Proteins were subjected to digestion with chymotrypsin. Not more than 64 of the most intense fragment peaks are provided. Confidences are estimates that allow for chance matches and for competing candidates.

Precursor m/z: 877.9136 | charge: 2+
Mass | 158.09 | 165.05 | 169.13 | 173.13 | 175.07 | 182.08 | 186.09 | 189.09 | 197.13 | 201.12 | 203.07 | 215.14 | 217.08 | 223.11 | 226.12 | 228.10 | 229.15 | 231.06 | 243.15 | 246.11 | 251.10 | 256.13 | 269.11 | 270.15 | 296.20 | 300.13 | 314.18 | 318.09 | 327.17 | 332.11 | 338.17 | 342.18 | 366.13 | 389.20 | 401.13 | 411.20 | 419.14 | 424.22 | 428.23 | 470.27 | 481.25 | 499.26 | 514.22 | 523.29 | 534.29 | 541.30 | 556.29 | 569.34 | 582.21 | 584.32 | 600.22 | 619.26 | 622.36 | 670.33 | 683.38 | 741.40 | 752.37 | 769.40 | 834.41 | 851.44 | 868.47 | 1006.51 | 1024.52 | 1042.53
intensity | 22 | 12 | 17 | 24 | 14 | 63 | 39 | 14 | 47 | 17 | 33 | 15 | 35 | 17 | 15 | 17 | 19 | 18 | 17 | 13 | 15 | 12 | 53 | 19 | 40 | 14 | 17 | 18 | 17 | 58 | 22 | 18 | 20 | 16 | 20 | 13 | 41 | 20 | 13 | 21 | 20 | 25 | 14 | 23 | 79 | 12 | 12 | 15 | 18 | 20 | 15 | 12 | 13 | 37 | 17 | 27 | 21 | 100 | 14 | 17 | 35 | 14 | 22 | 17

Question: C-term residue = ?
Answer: Y, tyrosine.

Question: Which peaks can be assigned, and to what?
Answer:
y1: 182.08
y2: 269.11
y5: 600.22
b2: 186.09
b3: 300.13
b4: 428.23
b5: 499.26
b6: 556.29
b7: 670.33
b8: 769.40
b9: 868.47
b11: 1042.53
y2-H2O: 251.10
y3-H2O: 366.13
y5-H2O: 582.21
b4-NH3: 411.20
b5-H2O: 481.25
b8-NH3: 752.37
b9-NH3: 851.44
b11-H2O: 1024.52
a2: 158.09
a8: 741.40
int. ANK: 314.18
int. DDS: 318.09
int. TDD: 332.11
int. AGNV: 342.18
int. SSIT: 389.20
int. TDDS: 419.14

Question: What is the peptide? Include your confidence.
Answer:
  NANKAGNVVSSITDDSY [high]

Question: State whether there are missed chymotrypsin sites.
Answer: Count: 0.

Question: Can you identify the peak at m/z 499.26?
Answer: The signal at m/z 499.26 is annotated b5: the first 5 residues (NANKA), charge 1+.

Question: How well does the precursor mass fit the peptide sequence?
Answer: The error is +0.4 ppm relative to the theoretical m/z of 877.9132.

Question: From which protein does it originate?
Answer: Prolyl 4-hydroxylase subunit alpha-1 (dpy-18, Q10576), residues 100 to 116; the same sequence is also encoded elsewhere (other genes: 1).